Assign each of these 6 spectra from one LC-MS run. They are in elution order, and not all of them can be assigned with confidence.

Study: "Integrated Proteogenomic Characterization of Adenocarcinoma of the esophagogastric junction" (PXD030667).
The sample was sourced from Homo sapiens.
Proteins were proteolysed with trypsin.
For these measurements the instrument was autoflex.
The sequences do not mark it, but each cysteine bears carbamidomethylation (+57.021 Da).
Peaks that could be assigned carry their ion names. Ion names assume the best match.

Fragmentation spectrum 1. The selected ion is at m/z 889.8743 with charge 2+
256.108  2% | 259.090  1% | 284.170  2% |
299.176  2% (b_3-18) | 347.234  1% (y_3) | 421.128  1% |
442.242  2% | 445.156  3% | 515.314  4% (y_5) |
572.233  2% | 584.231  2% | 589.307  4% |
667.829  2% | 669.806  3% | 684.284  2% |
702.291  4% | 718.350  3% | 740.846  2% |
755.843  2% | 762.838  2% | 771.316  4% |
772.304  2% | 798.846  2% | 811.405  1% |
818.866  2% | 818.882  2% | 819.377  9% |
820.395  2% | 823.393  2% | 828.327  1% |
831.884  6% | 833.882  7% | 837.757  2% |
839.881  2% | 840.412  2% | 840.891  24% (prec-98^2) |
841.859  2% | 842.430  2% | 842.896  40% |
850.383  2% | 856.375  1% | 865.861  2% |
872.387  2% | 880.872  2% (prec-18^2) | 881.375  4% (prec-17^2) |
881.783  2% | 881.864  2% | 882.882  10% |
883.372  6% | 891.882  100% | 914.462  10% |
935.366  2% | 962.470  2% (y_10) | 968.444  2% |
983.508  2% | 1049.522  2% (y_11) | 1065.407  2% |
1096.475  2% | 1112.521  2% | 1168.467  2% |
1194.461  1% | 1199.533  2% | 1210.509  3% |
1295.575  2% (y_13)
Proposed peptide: KSTS(+79.97)MDSGSSESPASLK [35%]; alternatively KS(+79.97)TSMDSGSSESPASLK [30%]; alternatively KST(+79.97)SMDSGSSESPASLK [15%]; alternatively KSTSMDSGSSES(+79.97)PASLK [5%]
The peaks do not settle the modification site.

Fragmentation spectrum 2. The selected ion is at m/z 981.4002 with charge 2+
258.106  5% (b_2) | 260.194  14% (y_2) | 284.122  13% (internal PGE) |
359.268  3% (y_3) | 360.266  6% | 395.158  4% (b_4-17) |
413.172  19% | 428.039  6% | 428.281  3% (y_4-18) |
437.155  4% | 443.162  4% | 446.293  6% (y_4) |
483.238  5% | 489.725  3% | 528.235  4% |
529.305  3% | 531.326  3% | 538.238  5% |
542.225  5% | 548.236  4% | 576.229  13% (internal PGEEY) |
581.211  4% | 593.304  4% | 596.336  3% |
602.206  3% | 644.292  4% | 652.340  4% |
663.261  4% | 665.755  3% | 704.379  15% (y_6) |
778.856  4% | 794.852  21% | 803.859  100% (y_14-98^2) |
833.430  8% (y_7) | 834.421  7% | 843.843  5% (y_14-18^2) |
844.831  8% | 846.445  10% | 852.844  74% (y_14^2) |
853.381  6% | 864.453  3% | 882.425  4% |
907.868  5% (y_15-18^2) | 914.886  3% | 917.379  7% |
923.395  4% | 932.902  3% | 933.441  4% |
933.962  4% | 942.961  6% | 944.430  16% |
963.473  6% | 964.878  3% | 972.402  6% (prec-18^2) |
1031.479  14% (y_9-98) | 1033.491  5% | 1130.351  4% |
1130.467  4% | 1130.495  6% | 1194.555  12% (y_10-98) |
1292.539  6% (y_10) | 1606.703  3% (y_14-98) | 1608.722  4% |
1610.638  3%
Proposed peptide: EQPGEEYS(+79.97)EEEESVLK [99%]
Formula: C79H121N18O38P

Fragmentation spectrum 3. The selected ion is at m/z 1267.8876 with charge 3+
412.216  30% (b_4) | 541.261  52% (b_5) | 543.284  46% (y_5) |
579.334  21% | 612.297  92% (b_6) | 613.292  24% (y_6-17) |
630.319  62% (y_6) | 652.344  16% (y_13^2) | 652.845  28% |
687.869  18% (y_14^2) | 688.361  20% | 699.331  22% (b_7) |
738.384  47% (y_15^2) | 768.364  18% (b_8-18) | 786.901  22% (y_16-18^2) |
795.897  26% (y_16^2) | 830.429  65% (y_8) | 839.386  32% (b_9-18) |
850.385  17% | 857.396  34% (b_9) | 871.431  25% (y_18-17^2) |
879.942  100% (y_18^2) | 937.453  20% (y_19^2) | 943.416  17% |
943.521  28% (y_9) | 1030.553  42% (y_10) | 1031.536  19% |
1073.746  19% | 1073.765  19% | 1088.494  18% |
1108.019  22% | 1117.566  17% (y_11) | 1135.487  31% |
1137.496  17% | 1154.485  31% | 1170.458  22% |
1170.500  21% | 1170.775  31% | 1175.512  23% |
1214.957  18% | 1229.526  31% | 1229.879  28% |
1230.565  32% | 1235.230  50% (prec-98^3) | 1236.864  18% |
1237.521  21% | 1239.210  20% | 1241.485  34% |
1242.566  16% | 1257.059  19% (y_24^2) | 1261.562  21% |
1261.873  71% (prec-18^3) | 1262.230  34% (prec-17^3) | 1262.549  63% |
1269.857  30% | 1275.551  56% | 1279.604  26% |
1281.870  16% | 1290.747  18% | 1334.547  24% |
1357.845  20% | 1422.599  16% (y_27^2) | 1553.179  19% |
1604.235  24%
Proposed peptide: SPVQEASSATDTDTNS(+79.97)QEDPADTASVSSLSLSTGHTK [65%]; alternatively SPVQEASSATDTDT(+79.97)NSQEDPADTASVSSLSLSTGHTK [25%]; alternatively SPVQEASSATDT(+79.97)DTNSQEDPADTASVSSLSLSTGHTK [10%]
The peaks do not settle the modification site.

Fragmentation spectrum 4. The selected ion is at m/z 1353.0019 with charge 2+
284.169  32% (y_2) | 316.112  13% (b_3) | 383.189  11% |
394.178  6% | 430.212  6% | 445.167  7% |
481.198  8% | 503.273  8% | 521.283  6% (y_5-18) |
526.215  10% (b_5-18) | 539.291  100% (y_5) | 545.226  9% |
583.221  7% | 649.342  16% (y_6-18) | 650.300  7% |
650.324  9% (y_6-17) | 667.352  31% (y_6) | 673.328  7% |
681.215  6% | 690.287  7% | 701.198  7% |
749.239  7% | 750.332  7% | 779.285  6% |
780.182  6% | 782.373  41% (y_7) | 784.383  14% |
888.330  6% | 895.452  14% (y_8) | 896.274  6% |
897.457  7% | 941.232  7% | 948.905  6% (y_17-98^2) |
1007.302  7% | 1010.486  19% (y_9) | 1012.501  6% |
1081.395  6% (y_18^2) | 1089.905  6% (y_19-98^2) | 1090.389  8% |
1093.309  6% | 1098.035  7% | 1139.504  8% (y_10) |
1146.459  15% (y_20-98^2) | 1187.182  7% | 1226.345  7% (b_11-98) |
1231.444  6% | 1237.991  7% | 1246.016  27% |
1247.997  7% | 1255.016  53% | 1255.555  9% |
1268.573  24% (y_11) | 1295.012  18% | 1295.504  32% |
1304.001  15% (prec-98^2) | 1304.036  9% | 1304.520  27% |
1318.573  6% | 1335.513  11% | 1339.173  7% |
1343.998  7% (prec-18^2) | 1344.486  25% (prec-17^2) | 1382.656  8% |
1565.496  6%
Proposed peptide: EADIDS(+79.97)S(+79.97)DESDIEEDIDQPSAHK [55%]; alternatively EADIDS(+79.97)SDES(+79.97)DIEEDIDQPSAHK [40%]; alternatively EADIDSS(+79.97)DES(+79.97)DIEEDIDQPSAHK [5%]
The peaks do not settle the modification site.

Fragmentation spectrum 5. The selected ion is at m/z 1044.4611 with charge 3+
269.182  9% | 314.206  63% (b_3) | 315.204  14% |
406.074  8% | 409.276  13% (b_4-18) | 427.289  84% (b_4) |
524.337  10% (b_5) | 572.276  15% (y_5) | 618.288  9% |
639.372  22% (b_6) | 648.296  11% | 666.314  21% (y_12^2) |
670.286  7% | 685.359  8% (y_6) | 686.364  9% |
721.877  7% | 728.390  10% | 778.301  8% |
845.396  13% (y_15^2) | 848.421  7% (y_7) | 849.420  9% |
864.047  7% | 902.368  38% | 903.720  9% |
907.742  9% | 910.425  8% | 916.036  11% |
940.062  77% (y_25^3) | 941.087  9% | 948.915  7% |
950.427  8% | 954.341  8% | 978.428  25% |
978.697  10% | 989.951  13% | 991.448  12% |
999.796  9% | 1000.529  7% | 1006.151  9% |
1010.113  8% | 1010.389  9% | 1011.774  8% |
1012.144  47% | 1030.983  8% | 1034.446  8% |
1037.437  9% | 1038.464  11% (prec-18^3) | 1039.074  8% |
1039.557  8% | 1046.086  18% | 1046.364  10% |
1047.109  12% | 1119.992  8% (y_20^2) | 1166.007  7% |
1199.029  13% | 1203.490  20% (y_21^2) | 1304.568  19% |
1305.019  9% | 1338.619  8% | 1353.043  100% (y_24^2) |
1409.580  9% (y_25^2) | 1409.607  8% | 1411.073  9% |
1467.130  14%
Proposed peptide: SLILPDSS(+79.97)FDGTESDRPEGAEYINPGER [75%]; alternatively SLILPDS(+79.97)SFDGTESDRPEGAEYINPGER [10%]; alternatively SLILPDSSFDGT(+79.97)ESDRPEGAEYINPGER [5%]
The peaks do not settle the modification site.

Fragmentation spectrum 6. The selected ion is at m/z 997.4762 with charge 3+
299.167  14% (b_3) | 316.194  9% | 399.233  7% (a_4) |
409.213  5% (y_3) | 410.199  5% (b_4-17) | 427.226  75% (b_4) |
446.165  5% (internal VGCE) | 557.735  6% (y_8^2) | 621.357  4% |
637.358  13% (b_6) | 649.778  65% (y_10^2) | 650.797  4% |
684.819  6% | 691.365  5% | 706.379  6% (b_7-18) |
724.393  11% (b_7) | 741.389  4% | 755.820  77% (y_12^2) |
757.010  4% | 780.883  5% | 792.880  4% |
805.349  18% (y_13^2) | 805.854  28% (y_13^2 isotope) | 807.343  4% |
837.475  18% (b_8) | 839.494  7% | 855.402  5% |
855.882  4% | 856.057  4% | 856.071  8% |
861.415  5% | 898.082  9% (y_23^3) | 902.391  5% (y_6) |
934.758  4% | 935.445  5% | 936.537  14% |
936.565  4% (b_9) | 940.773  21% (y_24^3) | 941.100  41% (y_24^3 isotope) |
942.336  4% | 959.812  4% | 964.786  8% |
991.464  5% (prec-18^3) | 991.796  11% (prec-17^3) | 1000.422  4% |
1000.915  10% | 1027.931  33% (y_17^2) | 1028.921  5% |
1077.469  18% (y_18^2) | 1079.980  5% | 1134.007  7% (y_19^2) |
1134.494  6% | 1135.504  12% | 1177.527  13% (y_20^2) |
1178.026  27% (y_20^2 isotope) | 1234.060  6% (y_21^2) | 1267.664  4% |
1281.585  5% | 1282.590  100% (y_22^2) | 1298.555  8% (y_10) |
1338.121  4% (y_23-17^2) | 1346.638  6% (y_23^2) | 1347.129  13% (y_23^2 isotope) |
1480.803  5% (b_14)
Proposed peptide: VAQQPLSLVGCEVVPDPSPDHLY(+79.97)SFR [98%]
Formula: C130H201N34O43PS